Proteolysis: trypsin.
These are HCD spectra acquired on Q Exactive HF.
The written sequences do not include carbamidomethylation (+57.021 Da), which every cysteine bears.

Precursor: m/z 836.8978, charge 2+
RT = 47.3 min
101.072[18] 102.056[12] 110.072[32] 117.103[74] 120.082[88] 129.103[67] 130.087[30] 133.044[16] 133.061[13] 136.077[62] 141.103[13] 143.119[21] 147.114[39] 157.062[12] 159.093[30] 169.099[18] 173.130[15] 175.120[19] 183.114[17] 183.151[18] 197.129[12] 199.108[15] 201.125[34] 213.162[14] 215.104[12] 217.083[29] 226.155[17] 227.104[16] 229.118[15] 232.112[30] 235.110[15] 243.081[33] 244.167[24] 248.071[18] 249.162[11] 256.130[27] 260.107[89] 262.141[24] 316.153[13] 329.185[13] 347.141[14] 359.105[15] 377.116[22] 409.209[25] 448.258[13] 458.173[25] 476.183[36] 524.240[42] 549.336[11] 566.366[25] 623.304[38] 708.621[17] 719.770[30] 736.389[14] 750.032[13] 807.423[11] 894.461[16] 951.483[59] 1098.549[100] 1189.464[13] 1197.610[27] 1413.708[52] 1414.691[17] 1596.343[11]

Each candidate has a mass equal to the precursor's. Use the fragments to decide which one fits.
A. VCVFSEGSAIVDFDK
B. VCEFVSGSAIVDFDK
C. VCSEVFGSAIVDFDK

Candidate C, VCSEVFGSAIVDFDK. Matched b and y ions by option: 11 for A, 11 for B and 15 for C.

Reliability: high, 99%
Peak annotations:
ion	m/z
Imm-E	102.06
Imm-F	120.08
y1-18	129.10
y1-17	130.09
Imm-C(cam)	133.04
y1	147.11
int(EV-28)	201.13
int(IV)	213.16
int(VD)	215.10
int(SE)	217.08
int(EV)	229.12
a2	232.11
int(CS)	248.07
b2	260.11
y2	262.14
int(SEV)	316.15
int(GSAI)	329.19
b3	347.14
int(CSE-18)	359.11
int(CSE)	377.12
y3	409.21
b4-18	458.17
b4	476.18
y4	524.24
y5	623.30
y6	736.39
y7	807.42
y8	894.46
y9	951.48
y10	1098.55
y11	1197.61
y13	1413.71